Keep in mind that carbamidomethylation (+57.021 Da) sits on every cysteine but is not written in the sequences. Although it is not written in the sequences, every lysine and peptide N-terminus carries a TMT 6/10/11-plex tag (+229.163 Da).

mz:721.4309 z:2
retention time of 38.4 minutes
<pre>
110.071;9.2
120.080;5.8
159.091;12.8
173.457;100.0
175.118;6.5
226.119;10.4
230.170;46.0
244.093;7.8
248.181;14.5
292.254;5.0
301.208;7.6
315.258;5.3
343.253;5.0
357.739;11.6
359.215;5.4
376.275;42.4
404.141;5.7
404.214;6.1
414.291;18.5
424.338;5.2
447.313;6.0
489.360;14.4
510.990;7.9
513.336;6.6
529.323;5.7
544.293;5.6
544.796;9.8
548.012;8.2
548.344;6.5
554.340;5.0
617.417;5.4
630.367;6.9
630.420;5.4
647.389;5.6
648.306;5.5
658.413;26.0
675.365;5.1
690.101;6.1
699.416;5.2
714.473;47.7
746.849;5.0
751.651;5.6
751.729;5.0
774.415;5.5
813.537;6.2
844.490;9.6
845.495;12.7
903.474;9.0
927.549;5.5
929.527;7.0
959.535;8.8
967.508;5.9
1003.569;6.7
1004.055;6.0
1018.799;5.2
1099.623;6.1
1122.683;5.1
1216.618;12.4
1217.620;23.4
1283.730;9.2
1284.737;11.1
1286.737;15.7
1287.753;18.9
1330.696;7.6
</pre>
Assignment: EGLTLWHK
Confidence in the match: 0.90
Modified residues: only the fixed ones | Molecular formula: C62[13C]8H110N14[15N]2O16 | Calculated mass: 1440.8495 Da | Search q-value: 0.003 | Protein's organism: Homo sapiens
Labelled peaks: 376.275 y1 +K, 513.336 y2 +H, 699.416 y3 +W, 359.215 b1 +E, 529.323 b3 +GL, 630.367 b4 +T, 929.527 b6 +LW, 110.071 imm. H, 159.091 imm. W, 230.170 intact tag

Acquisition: The sample comes from Homo sapiens. Experimental condition: material: sperm from semen; clinical group: normal. Digested with trypsin. Instrument: Orbitrap Fusion; fragmentation: HCD.